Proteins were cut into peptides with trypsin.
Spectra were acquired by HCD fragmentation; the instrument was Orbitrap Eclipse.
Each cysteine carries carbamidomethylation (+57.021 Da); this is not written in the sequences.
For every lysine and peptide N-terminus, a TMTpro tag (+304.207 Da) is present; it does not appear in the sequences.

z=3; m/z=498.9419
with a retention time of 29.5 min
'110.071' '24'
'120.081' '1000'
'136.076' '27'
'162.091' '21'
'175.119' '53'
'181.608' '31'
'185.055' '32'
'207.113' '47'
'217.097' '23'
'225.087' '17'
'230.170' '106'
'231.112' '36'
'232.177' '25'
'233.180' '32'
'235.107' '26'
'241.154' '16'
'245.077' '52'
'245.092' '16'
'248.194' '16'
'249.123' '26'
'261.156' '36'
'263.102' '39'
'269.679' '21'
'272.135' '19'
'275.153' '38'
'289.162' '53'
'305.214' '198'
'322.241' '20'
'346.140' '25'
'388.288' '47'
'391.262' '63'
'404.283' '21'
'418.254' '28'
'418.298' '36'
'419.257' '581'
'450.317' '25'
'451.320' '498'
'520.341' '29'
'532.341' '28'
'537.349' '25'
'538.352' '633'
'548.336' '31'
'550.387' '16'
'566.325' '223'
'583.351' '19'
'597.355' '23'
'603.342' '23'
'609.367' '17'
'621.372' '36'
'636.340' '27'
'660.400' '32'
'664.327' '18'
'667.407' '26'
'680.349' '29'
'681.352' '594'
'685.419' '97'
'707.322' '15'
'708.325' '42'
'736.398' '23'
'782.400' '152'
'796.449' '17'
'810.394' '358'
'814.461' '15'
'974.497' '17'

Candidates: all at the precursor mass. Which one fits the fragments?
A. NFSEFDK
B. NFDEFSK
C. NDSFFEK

B (NFDEFSK).

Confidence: firm
Fragment assignments: 120.081 = imm. F, 207.113 = internal FS-CO, 217.097 = internal FS-H2O, 235.107 = internal FS, 245.077 = internal DE, 263.102 = internal FD, 269.679 = y(2)++, 305.214 = whole tag, 391.262 = a(1), 419.257 = b(1), 451.320 = y(1), 520.341 = y(2)-H2O, 538.352 = y(2), 566.325 = b(2), 664.327 = b(3)-NH3, 667.407 = y(3)-H2O, 681.352 = b(3), 685.419 = y(3), 782.400 = a(4), 796.449 = y(4)-H2O, 810.394 = b(4), 814.461 = y(4)